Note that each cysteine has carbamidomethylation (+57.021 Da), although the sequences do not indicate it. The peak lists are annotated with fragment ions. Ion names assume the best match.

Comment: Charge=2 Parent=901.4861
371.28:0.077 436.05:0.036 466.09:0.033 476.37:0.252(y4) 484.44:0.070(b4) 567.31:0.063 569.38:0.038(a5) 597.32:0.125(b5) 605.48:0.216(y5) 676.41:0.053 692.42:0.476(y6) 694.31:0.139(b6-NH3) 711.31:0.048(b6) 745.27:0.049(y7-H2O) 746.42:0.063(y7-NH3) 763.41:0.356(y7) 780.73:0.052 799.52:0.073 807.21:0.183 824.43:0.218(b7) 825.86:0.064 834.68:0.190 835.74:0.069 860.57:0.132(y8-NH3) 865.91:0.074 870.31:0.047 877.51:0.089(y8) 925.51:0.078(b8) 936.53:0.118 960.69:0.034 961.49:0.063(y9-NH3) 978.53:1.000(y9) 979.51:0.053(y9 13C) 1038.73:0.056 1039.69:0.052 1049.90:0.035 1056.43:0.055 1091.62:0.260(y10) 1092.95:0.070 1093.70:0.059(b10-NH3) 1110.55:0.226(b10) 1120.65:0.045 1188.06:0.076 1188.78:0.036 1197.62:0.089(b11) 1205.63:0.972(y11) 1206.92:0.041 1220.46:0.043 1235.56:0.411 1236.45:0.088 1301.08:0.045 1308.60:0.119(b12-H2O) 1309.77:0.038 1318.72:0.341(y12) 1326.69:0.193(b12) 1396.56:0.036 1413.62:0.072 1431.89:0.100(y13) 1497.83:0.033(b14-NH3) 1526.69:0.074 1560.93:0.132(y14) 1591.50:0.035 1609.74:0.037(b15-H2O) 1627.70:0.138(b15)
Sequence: IQELINLTNASESTIR [almost certain, 99%]
Elemental formula: C76H132N22O28 | Matched intensity: 71% | Bond coverage: 12 of 15 | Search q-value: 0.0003 | From protein: Uncharacterized HTH-type transcriptional regulator FruR (fruR, O31713) | Position in protein: 22-37 | Residues the ladder does not order: I1-Q2, S13-I15

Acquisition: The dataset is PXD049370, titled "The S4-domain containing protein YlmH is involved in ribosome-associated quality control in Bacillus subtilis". Derived from Bacillus subtilis subsp. subtilis str. 168. The peptides come from proteins digested with trypsin. Mass spectrometer: Q Exactive Plus. The fragment scans are low resolution (about ±0.5 m/z).